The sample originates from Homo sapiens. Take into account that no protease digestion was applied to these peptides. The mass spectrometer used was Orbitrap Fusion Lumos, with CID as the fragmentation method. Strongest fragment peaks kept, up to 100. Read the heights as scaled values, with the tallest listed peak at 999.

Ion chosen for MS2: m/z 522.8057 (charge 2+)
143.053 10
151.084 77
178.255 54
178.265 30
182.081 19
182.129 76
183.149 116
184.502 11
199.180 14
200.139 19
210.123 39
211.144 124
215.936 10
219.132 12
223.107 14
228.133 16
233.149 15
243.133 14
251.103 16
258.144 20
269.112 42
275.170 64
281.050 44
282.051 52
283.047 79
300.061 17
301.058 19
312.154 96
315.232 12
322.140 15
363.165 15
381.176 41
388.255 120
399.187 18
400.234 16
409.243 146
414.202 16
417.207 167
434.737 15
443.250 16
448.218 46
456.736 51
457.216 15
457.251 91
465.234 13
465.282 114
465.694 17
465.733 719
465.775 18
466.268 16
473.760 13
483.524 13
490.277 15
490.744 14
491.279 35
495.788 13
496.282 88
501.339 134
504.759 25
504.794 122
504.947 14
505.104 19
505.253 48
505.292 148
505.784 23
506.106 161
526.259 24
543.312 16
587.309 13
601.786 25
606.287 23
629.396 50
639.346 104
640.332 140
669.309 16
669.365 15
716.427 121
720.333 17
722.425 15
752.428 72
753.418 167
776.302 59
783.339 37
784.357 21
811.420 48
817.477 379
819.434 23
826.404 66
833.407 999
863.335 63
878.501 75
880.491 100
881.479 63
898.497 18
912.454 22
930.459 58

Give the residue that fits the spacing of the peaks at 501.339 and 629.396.
For a gap of 128.057, the match is glutamine (Q), with residue mass 128.059.

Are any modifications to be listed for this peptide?
No modification to report.

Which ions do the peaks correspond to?
y2 = 275.170, y3 = 388.255, y4 = 501.339, y5 = 629.396, y6 = 716.427, y7 = 817.477, y7^2 = 409.243, b2 = 228.133, b8 = 898.497, y2-NH3 = 258.144, y7-H2O^2 = 400.234, b2-H2O = 210.123, b3-NH3 = 312.154, b4-NH3 = 399.187, b5-H2O = 526.259, b6-H2O = 639.346, b6-NH3 = 640.332, b7-H2O = 752.428, b7-NH3 = 753.418, b8-H2O = 880.491, b8-NH3 = 881.479, a2 = 200.139

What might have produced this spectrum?
  QVTSQILQK, probability 0.99

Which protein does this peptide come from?
Hepatoma-derived growth factor-related protein 2 (HDGFL2, Q7Z4V5), residues 507 to 515.